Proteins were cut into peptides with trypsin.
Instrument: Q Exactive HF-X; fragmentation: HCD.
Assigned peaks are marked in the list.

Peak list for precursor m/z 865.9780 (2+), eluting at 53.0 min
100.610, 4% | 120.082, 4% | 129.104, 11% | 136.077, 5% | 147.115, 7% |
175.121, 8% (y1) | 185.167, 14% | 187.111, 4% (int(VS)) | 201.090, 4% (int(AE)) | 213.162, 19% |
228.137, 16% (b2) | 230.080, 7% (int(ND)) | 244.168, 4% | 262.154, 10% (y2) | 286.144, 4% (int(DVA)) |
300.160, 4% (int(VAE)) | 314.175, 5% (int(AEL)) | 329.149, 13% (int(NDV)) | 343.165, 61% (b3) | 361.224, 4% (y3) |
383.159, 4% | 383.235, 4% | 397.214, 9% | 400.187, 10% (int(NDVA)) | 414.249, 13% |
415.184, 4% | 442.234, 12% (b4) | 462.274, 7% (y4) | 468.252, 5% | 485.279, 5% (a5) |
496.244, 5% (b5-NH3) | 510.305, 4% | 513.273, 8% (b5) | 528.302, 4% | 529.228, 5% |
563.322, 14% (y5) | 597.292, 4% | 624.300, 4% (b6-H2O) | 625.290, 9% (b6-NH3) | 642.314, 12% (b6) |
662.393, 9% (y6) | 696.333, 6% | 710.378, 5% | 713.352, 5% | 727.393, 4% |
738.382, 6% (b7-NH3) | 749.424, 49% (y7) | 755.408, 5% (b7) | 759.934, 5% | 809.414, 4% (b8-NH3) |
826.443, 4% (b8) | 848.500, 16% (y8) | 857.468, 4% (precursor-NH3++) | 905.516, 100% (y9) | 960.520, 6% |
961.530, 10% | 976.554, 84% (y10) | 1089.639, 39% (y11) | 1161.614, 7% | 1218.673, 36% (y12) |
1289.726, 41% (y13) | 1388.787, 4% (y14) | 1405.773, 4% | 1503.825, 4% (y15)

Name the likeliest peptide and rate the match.
LNDVAELAGVSVTTVSR
Posterior probability: 99%